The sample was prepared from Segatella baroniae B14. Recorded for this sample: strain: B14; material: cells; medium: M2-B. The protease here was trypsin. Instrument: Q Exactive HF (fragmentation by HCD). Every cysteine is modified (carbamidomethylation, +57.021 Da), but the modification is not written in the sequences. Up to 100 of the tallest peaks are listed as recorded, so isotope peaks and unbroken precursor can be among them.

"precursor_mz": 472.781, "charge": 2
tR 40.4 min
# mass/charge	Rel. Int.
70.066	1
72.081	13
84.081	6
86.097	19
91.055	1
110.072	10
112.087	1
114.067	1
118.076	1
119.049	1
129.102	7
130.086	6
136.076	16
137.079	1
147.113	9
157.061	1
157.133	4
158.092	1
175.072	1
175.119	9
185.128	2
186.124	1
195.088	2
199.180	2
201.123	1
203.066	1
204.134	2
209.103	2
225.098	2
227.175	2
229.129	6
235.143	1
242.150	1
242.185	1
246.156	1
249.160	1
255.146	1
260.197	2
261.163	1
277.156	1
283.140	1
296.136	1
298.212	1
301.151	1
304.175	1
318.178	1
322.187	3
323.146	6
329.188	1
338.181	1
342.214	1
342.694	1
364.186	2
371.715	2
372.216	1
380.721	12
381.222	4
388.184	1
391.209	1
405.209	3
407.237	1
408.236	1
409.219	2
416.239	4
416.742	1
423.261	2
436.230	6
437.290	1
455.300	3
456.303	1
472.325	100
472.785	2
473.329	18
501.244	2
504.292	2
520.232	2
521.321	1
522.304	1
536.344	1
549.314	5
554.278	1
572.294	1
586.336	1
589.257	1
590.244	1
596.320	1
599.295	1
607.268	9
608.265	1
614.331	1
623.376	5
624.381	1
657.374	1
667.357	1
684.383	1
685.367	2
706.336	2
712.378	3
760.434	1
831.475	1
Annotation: 147.113 y1 | 260.197 y2 | 423.261 y3 | 536.344 y4 | 623.376 y5 | 760.434 y6 | 380.721 y6++ | 831.475 y7 | 416.239 y7++ | 185.128 b2 | 322.187 b3 | 409.219 b4 | 522.304 b5 | 685.367 b6 | 129.102 y1-H2O | 130.086 y1-NH3 | 242.185 y2-H2O | 371.715 y6-H2O++ | 407.237 y7-H2O++ | 304.175 b3-H2O | 391.209 b4-H2O | 504.292 b5-H2O | 667.357 b6-H2O | 157.133 a2 | 381.222 a4 | 657.374 a6 | 201.123 int(SI) | 209.103 int(AH) | 225.098 int(HS) | 249.160 int(IY-CO) | 277.156 int(IY) | 296.136 int(AHS) | 338.181 int(HSI) | 364.186 int(SIY) | 501.244 int(HSIY) | 84.081 imm. K-NH3 | 86.097 imm. L/I | 110.072 imm. H | 136.076 imm. Y | 137.079 imm. Y 13C | 372.216 y6-H2O++ 13C | 416.742 y7++ 13C | 624.381 y5 13C
Putative IDs:
1. LAHSIYLK: secure
PTMs: none | Chemical formula: C45H73N11O11 | Calculated mass: 943.5491 Da | Bond coverage: 7 of 7 | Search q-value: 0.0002 | Species: Segatella baroniae | Measured neutral mass: 943.547 Da
Likely co-fragmented peptide: GHQILYVSDSNGK, charge 3, m/z 473.24; its peaks: 195.088 b2 | 204.134 y2 | 318.178 y3 | 323.146 b3 | 405.209 y4 | 436.230 b4 | 549.314 b5 | 607.268 y6 | 706.336 y7 | 712.378 b6